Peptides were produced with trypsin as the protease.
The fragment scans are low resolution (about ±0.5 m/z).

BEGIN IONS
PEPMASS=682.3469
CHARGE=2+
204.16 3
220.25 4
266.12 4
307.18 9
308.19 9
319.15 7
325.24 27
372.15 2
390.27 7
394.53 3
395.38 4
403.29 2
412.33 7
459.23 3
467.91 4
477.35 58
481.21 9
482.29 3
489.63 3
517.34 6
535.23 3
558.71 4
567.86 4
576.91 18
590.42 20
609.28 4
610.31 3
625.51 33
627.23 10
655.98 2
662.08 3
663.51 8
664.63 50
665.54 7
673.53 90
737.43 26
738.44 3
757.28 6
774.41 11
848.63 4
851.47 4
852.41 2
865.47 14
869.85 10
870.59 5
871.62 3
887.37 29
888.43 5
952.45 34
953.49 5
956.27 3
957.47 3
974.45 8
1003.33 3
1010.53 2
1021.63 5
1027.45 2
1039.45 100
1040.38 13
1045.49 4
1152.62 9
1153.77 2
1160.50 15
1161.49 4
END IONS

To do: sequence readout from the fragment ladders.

Precursor m/z 682.3469 at 2+ works out to 1362.679 Da neutral mass.

y series from the C-terminal end, starting value H2O + H+ (19.018):
y2 204.16: +185.14 = a gap consistent with A + N, or G + K/Q
y3 319.15: +114.99 = D
y4 390.27: +71.12 = A
y5 477.35: +87.08 = S
y6 590.42: +113.07 = L/I
y7 737.43: +147.01 = F
y8 865.47: +128.04 = K/Q
y9 952.45: +86.98 = S
y10 1039.45: +87.00 = S
y11 1152.62: +113.17 = L/I
Step from the last y ion to MH+: 211.07 = a gap consistent with N + P

b-ion ladder, read starting at the N-terminus, from a single proton (1.007):
b? 325.24: +324.23 = an unread stretch
b? 412.33: +87.09 = S
b? 627.23: +214.90 = a gap consistent with K/Q + S, or N + T
b? 774.41: +147.18 = F
b? 887.37: +112.96 = L/I
b? 974.45: +87.08 = S
b? 1045.49: +71.04 = A
b? 1160.50: +115.01 = D
Last b ion to whole peptide (MH+, less water): 185.18 = a gap consistent with A + N, or G + K/Q

What the steps support is [211.07 Da]LSS(K/Q)FLSAD[185.14 Da]; they leave the rest open. L = Leu or Ile.

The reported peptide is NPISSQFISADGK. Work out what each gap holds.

Gap 211.07 -> NP (211.096)
Gap 185.14 -> GK (185.116)
The peptide's calculated mass is 1362.678 Da.

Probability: 99%
Labelled peaks: y2 (204.16), b3-H2O (307.18), y3 (319.15), b3 (325.24), y4-H2O (372.15), y4 (390.27), b4-NH3 (395.38), b4 (412.33), y5-H2O (459.23), y5 (477.35), b5-H2O (481.21), y11++ (576.91), y6 (590.42), b6-H2O (609.28), y12++ (625.51), b6 (627.23), parent-H2O++ (673.53), y7 (737.43), y7 M+1 (738.44), b7-NH3 (757.28), b7 (774.41), y8 (865.47), b8-NH3 (870.59), b8-NH3 M+1 (871.62), b8 (887.37), b8 M+1 (888.43), y9 (952.45), y9 M+1 (953.49), b9-NH3 (957.47), b9 (974.45), y10-H2O (1021.63), b10-H2O (1027.45), y10 (1039.45), y10 M+1 (1040.38), b10 (1045.49), y11 (1152.62), y11 M+1 (1153.77), b11 (1160.50), b11 M+1 (1161.49)